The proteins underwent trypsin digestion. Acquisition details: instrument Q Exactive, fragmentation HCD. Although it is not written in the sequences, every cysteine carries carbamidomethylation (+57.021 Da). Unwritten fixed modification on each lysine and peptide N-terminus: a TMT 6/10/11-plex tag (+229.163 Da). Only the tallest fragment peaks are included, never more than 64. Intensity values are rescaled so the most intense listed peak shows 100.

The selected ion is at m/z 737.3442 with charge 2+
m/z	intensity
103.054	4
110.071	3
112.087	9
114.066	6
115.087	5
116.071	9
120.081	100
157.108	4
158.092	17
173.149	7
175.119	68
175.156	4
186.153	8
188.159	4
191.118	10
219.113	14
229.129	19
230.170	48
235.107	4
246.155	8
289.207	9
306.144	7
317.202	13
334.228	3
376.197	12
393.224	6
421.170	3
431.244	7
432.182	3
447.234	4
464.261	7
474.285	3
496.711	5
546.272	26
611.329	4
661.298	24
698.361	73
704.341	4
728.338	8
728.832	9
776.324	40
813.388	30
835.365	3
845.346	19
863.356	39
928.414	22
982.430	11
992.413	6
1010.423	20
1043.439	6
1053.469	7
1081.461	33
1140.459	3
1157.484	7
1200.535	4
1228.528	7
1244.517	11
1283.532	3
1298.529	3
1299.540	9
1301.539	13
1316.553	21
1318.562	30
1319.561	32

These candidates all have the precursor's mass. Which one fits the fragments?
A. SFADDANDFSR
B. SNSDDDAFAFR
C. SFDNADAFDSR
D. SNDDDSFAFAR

Choice D, SNDDDSFAFAR. Totals of matched b and y ions: 4 for A, 9 for B, 4 for C and 19 for D.

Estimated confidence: 99%
Annotated peaks: 175.119 y1+ | 246.155 y2+ | 393.224 y3+ | 464.261 y4+ | 611.329 y5+ | 698.361 y6+ | 813.388 y7+ | 928.414 y8+ | 1043.439 y9+ | 1157.484 y10+ | 317.202 b1+ | 431.244 b2+ | 546.272 b3+ | 661.298 b4+ | 776.324 b5+ | 863.356 b6+ | 1010.423 b7+ | 1081.461 b8+ | 1228.528 b9+ | 157.108 y1-H2O+ | 158.092 y1-NH3+ | 229.129 y2-NH3+ | 376.197 y3-NH3+ | 447.234 y4-NH3+ | 1140.459 y10-NH3+ | 845.346 b6-H2O+ | 992.413 b7-H2O+ | 289.207 a1+ | 835.365 a6+ | 982.430 a7+ | 1053.469 a8+ | 1200.535 a9+ | 728.338 prec-H2O++ | 728.832 prec-NH3++ | 191.118 internal-FA-CO | 219.113 internal-FA | 235.107 internal-SF | 306.144 internal-SFA | 421.170 internal-DSFA | 112.087 Imm-R-NH3 | 120.081 Imm-F | 230.170 cleaved tag